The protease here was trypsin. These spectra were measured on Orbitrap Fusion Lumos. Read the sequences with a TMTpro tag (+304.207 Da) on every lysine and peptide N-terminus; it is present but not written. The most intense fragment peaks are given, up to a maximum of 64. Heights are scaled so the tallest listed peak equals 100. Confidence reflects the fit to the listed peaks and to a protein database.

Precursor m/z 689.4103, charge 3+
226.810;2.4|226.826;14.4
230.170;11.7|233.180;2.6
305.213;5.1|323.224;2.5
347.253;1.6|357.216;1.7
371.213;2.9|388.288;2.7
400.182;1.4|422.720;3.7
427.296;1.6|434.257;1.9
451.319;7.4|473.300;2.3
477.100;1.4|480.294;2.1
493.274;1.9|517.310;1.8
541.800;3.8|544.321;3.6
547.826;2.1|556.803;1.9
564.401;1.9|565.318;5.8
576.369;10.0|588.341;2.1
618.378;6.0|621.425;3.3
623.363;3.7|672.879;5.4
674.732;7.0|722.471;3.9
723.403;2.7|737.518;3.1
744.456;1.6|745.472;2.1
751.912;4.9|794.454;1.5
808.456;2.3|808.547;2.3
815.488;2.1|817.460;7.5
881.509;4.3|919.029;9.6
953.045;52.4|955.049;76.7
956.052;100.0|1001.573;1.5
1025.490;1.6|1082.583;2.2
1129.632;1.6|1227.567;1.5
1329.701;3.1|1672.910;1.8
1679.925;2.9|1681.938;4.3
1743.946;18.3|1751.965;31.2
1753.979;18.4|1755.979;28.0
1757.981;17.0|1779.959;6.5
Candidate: no confident match